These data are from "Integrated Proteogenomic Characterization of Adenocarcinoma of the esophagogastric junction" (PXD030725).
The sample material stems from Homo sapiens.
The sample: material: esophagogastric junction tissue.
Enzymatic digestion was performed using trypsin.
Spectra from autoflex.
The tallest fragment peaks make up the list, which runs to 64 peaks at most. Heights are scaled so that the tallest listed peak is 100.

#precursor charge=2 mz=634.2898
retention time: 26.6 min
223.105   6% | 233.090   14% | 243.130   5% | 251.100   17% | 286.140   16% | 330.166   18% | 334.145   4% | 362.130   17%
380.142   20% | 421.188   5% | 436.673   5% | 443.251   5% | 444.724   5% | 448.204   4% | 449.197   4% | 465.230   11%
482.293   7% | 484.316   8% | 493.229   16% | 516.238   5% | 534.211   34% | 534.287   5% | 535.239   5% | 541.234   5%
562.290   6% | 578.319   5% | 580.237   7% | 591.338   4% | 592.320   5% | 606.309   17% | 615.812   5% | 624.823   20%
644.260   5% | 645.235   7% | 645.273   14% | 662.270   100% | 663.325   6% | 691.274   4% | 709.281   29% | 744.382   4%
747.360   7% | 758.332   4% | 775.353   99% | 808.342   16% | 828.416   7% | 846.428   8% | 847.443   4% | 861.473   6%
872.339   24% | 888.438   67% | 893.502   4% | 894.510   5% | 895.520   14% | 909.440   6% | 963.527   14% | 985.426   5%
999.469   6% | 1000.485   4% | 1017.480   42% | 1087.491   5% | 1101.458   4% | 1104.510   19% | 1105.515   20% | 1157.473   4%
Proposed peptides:
  YSELLQEDDR [confident, 99%]
Precursor error: -6.1 ppm | Intensity explained: 63% | Backbone bonds with an ion: 6 of 9 | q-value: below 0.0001 | Species: Homo sapiens | Residues the ladder does not order: E7-R10
Peaks accounted for: 534.211: y4+, 662.270: y5+, 775.353: y6+, 888.438: y7+, 444.724: y7++, 1017.480: y8+, 1104.510: y9+, 251.100: b2+, 380.142: b3+, 493.229: b4+, 606.309: b5+, 644.260: y5-H2O+, 645.235: y5-NH3+, 758.332: y6-NH3+, 999.469: y8-H2O+, 1087.491: y9-NH3+, 233.090: b2-H2O+, 362.130: b3-H2O+, 223.105: a2+, 465.230: a4+, 243.130: internal-EL, 330.166: internal-SEL, 1105.515: y9+ iso1